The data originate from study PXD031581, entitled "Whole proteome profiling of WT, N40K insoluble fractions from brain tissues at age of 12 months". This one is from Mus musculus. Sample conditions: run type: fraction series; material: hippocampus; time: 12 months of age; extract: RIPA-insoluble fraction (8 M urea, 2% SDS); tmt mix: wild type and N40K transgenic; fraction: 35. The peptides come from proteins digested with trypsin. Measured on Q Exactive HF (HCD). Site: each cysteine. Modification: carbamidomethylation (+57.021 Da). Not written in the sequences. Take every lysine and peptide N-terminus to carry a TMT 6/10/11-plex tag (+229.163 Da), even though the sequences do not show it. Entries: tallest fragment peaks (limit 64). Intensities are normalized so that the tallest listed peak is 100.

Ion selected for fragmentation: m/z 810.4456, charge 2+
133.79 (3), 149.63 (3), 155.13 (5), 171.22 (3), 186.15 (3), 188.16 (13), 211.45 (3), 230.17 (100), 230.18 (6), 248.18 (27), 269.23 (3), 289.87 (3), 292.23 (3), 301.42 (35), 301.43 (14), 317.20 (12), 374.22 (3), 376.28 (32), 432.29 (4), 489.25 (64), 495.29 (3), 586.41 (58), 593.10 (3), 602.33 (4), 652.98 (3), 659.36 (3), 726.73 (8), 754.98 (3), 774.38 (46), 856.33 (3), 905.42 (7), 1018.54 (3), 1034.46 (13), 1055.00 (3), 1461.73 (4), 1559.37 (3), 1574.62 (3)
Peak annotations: y1+ +K = 376.28, y3+ +PL = 586.41, y7+ = 1018.54, b1+ +S = 317.20, b2+ +G = 374.22, b3+ +D = 489.25, b4+ +L = 602.33, b5+ +G = 659.36, b6+ +D = 774.38, b7+ +M = 905.42, b8+ +E = 1034.46, intact tag = 230.17
Leading candidate: SGDLGDMEPLK, 90%
Elemental formula: C64[13C]8H120N14[15N]2O23S; Explained intensity: 68%; Bond coverage: 9 of 10; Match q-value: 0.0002; Protein: Catenin delta-1 (Ctnnd1, P30999); Species: Mus musculus; Order not shown by the fragments: P9-L10